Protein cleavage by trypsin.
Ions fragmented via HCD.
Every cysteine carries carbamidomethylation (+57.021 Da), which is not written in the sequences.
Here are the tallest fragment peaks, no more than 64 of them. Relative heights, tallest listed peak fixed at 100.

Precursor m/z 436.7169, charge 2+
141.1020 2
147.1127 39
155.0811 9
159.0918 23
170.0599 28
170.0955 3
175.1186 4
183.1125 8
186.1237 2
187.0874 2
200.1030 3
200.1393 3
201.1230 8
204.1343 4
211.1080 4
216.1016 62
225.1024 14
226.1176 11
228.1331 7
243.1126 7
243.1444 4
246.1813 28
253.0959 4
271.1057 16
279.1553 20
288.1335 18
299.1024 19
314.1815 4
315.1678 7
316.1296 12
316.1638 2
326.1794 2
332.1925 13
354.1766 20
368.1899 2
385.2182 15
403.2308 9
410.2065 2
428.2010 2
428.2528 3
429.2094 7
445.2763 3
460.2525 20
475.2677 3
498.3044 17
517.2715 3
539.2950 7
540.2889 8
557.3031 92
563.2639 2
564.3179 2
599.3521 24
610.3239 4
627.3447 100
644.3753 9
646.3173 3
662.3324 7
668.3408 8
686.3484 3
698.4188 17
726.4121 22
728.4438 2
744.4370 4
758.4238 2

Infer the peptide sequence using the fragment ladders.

The 2+ precursor at m/z 436.7169 corresponds to a neutral mass of 871.419 Da.

y ions in order from the C-terminus, measured from water plus a proton (19.018):
y1 147.1127: +128.0949 = K
y2 204.1343: +57.0216 = G
y3 332.1925: +128.0582 = Q
y4 403.2308: +71.0383 = A
y5 460.2525: +57.0217 = G
y6 557.3031: +97.0506 = P
y7 686.3484: +129.0453 = E
From the final y ion to the full peptide (MH+): 186.08 = W

Peptide match WEPGAQGK; calc. mass 871.419 Da.

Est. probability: 99%
Assignments: 147.1127 y1, 159.0918 immonium W, 186.1237 y2-H2O, 204.1343 y2, 226.1176 internal-PGA, 279.1553 y6^2+, 288.1335 a2, 314.1815 y3-H2O, 315.1678 y3-NH3, 316.1296 b2, 332.1925 y3, 354.1766 internal-PGAQ, 385.2182 y4-H2O, 403.2308 y4, 428.2010 parent-NH3^2+, 460.2525 y5, 557.3031 y6, 668.3408 y7-H2O, 686.3484 y7